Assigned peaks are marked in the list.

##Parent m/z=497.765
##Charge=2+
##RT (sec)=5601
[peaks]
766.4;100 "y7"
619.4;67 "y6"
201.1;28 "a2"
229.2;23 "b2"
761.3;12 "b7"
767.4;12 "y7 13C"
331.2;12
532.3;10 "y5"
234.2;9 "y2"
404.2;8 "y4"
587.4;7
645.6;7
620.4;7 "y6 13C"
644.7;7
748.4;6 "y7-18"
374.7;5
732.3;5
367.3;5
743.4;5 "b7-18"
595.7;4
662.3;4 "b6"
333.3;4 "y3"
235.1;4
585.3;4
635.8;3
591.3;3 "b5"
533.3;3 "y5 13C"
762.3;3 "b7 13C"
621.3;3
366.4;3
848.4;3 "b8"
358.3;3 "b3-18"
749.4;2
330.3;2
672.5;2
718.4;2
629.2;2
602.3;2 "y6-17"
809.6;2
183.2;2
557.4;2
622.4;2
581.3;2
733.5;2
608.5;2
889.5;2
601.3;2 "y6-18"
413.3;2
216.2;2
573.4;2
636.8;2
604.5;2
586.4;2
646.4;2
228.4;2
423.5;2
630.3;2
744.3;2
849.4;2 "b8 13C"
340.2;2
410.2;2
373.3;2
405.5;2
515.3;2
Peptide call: DLFSQAVSK
How sure: high
Elemental formula: C44H71N11O15
Matched intensity: 72%
Source protein: Crp/Fnr family transcriptional regulator (Bd1300, Q6MNF7)
Protein positions: 5-13
Species: Bdellovibrio bacteriovorus
Neutral mass: 993.515 Da

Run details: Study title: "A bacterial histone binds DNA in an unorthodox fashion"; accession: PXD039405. Experimental condition: organism: Bdellovibrio bacteriovorus; material: cells; extract: sucrose gradient top fraction (soluble cytosolic proteins); method: LTQ Orbitrap Velos, CID, 120 min stepped gradient. enzyme=trypsin. Fragmentation type: CID. Fragment masses are of low resolution, good to about 0.5 m/z.